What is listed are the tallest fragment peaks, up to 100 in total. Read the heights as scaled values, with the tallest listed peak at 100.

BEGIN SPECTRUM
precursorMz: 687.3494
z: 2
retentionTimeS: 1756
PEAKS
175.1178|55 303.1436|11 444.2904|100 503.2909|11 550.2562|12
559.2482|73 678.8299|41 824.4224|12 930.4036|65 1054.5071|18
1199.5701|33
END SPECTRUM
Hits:
- YRTEAHGDVVAR: fairly confident
PTMs: none
Formula: C58H92N20O19
Error: -0.4 ppm
Share of listed intensity explained: 81%
Backbone bonds with an ion: 4 of 11
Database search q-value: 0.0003
Protein match: RNA cytidine acetyltransferase (KRE33, P53914)
Position in protein: 172-183
Taxon: Saccharomyces cerevisiae
Order not fixed by the main ion series: Y1-R2, T3-E4, A5-D8, V9-A11
Peak identities:
| m/z | ion |
|---|---|
| 175.12 | y1 |
| 303.14 | b2-NH3 |
| 444.29 | y4 |
| 550.26 | b4 |
| 678.83 | precursor-NH3++ |
| 824.42 | y8 |
| 930.40 | b8 |
| 1054.51 | y10 |
| 1199.57 | b11 |

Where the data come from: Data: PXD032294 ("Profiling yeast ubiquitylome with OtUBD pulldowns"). Sample from Saccharomyces cerevisiae. Conditions of this sample: material: whole cell lysate, affinity pulldown eluate; medium: YPD; time: mid-exponential phase. The enzyme used for digestion was trypsin. Run on Q Exactive.